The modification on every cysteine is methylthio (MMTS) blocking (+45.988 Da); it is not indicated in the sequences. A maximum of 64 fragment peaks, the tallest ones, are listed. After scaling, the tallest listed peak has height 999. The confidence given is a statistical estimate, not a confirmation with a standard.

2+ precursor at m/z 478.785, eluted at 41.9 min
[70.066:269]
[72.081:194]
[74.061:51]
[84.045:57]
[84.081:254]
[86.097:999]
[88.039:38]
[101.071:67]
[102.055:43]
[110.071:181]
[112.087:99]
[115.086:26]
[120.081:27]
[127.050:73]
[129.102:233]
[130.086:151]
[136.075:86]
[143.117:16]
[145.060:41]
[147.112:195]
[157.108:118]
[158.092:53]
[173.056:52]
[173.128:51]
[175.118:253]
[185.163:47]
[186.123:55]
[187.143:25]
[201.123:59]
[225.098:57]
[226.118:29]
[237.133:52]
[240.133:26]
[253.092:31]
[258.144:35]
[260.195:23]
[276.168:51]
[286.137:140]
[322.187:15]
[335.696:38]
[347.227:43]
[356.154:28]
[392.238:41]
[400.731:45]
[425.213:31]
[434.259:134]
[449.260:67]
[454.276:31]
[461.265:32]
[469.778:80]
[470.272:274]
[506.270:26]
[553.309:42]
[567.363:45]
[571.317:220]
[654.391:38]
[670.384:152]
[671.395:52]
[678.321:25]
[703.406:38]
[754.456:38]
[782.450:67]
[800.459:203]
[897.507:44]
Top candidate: RPSLLSQR [99%]
Mods: none; Monoisotopic mass: 955.5563 Da; Matched intensity: 48%; Backbone bonds with an ion: 6 of 7; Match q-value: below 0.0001; Organism: Saccharomyces cerevisiae; Precursor neutral mass: 955.555 Da
Peak identities: 175.118 -> y1; 703.406 -> y6; 800.459 -> y7; 400.731 -> y7++; 454.276 -> b4; 567.363 -> b5; 654.391 -> b6; 782.450 -> b7; 157.108 -> y1-H2O; 158.092 -> y1-NH3; 237.133 -> b2-NH3; 754.456 -> a7; 469.778 -> parent-H2O++; 470.272 -> parent-NH3++; 173.128 -> internal SL-CO; 201.123 -> internal SL; 70.066 -> imm(P); 84.045 -> imm(Q-NH3); 86.097 -> imm(L/I); 101.071 -> imm(Q); 112.087 -> imm(R-NH3)
Probably co-isolated: GDIVHSSLK/2 at m/z 478.26, with 147.112 -> y1; 173.056 -> b2; 260.195 -> y2; 286.137 -> b3; 347.227 -> y3; 434.259 -> y4; 571.317 -> y5; 670.384 -> y6

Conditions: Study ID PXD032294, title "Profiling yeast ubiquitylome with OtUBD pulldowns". The biological material was derived from Saccharomyces cerevisiae. Sample details: material: whole cell lysate, affinity pulldown eluate; medium: YPD; time: mid-exponential phase. Peptides were generated by digestion with trypsin. Data acquired on Q Exactive.